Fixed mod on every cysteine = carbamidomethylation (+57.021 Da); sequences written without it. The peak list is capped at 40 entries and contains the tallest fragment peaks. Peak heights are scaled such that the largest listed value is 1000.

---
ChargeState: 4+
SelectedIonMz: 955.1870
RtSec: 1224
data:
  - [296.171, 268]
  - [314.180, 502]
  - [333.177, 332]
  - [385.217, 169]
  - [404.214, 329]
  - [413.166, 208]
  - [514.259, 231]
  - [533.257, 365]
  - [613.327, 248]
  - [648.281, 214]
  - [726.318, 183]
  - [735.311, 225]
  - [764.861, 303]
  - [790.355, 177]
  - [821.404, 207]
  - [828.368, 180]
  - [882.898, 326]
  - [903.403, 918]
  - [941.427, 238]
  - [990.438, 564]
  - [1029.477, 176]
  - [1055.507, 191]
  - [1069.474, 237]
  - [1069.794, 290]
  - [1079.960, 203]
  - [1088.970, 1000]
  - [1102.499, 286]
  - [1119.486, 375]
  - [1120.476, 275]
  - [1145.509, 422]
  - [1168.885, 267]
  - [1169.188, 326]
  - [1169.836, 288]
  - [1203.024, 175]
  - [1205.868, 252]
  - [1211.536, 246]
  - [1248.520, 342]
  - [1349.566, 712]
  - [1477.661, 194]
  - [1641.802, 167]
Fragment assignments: 1088.970 (y21²⁺), 903.403 (y9), 1349.566 (y13), 990.438 (y10), 314.180 (b3), 1145.509 (y22²⁺), 1119.486 (y11), 533.257 (y5), 1248.520 (y12), 333.177 (y3), 404.214 (y4), 882.898 (y17²⁺), 764.861 (b14²⁺), 296.171 (b3-H2O), 613.327 (b6), 1211.536 (y34³⁺), 514.259 (b5), 735.311 (y7), 648.281 (y6), 413.166 (int PAEN[+0.9840]), 821.404 (b15²⁺), 1079.960 (y21-H2O²⁺), 1477.661 (y14), 1055.507 (b10), 726.318 (y21³⁺), 1203.024 (y23²⁺), 385.217 (b4), 1641.802 (b15)
Likeliest peptide: GKQAEVANQETKEDLPAEN[+0.9840]GETKTEESPASDEAGEK (confident)
PTMs: deamidation on N19
Share of listed intensity explained: 76%
Bond coverage: 21 of 35
Source protein: Non-histone chromosomal protein HMG-14 (HMGN1, P05114)
Position in protein: 60-95
Protein's organism: Homo sapiens
Precursor neutral mass: 3816.719 Da

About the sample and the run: organism=Homo sapiens. Conditions of this sample: clinical group: rheumatoid arthritis; material: CD4+ T cells; treatment: tocilizumab; time: 4 months; method: LC-MS/MS Q Exactive. Digestion: trypsin. Ion dissociation was performed by HCD.